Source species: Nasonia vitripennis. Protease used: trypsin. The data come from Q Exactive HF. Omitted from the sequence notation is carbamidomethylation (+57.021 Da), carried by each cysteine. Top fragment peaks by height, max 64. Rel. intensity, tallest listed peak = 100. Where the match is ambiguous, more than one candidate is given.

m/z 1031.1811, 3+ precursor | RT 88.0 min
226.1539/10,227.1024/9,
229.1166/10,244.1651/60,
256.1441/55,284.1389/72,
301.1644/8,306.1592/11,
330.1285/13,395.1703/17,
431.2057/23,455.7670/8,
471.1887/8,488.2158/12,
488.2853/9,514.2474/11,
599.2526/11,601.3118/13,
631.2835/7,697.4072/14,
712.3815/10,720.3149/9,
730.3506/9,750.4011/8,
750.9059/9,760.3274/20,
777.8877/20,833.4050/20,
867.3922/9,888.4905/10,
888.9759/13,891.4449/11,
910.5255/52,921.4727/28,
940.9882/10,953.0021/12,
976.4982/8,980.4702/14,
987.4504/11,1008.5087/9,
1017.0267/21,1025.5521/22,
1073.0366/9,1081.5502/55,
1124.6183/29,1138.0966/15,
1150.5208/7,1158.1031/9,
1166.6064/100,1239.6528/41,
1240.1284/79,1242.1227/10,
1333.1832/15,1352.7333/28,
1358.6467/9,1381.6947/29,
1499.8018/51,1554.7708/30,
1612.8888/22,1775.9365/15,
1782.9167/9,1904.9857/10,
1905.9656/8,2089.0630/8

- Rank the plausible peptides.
  AEEPWFGIEQEYIFLDVDGRPLGWPK
Certainty: very strong
Other contenders: nothing close

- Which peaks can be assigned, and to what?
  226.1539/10 y2-H2O+,227.1024/9 int EP,
229.1166/10 int LD,244.1651/60 y2+,
256.1441/55 int PW-CO,284.1389/72 int PW,
301.1644/8 none,306.1592/11 none,
330.1285/13 b3+,395.1703/17 none,
431.2057/23 int PWF,455.7670/8 y8++,
471.1887/8 none,488.2158/12 none,
488.2853/9 none,514.2474/11 none,
599.2526/11 none,601.3118/13 int PWFGI,
631.2835/7 none,697.4072/14 y6+,
712.3815/10 none,720.3149/9 none,
730.3506/9 none,750.4011/8 y13++,
750.9059/9 y13++ iso1,760.3274/20 b6+,
777.8877/20 none,833.4050/20 none,
867.3922/9 none,888.4905/10 y15++,
888.9759/13 none,891.4449/11 none,
910.5255/52 y8+,921.4727/28 y23+++,
940.9882/10 none,953.0021/12 y16++,
976.4982/8 none,980.4702/14 none,
987.4504/11 none,1008.5087/9 y9-NH3+,
1017.0267/21 y17++,1025.5521/22 y9+,
1073.0366/9 y18-NH3++,1081.5502/55 y18++,
1124.6183/29 y10+,1138.0966/15 y19++,
1150.5208/7 none,1158.1031/9 y20-NH3++,
1166.6064/100 y20++,1239.6528/41 y11+,
1240.1284/79 y21++,1242.1227/10 none,
1333.1832/15 y22++,1352.7333/28 y12+,
1358.6467/9 none,1381.6947/29 y23++,
1499.8018/51 y13+,1554.7708/30 none,
1612.8888/22 y14+,1775.9365/15 y15+,
1782.9167/9 none,1904.9857/10 y16+,
1905.9656/8 none,2089.0630/8 none